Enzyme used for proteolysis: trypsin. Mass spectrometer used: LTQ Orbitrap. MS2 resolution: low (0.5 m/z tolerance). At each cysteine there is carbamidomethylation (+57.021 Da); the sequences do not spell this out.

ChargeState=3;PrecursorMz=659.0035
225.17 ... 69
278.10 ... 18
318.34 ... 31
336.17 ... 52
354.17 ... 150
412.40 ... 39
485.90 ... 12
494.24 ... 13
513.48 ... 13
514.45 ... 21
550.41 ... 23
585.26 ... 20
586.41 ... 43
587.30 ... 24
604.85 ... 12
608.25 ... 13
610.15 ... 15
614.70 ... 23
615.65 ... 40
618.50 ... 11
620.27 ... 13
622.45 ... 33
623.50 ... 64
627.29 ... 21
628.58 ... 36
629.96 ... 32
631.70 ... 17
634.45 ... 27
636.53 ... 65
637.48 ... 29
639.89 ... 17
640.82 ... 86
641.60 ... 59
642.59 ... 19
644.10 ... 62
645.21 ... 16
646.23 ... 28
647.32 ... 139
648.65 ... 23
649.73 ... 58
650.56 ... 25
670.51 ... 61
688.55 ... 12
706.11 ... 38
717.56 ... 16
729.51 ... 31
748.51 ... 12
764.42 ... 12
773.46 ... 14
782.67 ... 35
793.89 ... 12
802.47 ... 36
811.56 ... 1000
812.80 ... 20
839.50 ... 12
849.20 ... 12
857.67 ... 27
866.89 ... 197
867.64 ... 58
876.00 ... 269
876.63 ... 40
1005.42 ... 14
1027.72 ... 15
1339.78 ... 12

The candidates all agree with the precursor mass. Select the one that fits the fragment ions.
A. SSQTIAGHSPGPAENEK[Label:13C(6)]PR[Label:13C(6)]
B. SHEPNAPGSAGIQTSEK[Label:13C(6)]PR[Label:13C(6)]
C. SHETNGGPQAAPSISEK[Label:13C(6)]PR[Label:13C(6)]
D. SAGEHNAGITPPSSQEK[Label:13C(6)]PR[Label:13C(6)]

Candidate B: SHEPNAPGSAGIQTSEK[Label:13C(6)]PR[Label:13C(6)]. Matched b and y ions per candidate: 7 for A, 22 for B, 11 for C and 6 for D.

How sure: 99%
Fragment matches: 225.17 b2 | 336.17 b3-18 | 354.17 b3 | 412.40 y3 | 514.45 y9(2+) | 628.58 y5 | 636.53 b6 | 637.48 b6 13C | 670.51 y13(2+) | 706.11 y14(2+) | 729.51 y6 | 782.67 b16(2+) | 802.47 y16-18(2+) | 811.56 y16(2+) | 857.67 y7 | 866.89 y17-18(2+) | 876.00 y17(2+) | 1027.72 y9 | 1339.78 y13